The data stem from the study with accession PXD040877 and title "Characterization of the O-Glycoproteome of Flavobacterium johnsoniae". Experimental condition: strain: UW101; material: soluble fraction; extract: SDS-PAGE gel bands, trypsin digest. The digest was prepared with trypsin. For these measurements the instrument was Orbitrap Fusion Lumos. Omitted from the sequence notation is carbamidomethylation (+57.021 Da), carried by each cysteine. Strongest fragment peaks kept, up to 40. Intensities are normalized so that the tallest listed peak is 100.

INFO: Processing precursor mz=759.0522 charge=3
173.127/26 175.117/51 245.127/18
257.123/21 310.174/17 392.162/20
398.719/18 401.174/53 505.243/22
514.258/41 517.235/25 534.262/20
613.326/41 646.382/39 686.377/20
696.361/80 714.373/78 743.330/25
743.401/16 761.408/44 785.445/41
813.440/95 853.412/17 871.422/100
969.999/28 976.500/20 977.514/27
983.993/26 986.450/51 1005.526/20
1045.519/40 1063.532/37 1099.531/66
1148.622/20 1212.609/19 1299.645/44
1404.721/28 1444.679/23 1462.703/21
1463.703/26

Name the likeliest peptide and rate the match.
1. REDIVTVYSILDFREEYK: 99%

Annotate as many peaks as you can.
y2 310.174, y6 871.422, y7 986.450, y8 1099.531, y9 1212.609, y10 1299.645, y11 1462.703, b3 401.174, b4 514.258, b5 613.326, b6 714.373, b7 813.440, b8 976.500, b9 1063.532, b12 1404.721, y6-18 853.412, b6-18 696.361, b9-18 1045.519, a6 686.377, a7 785.445, y11 iso1 1463.703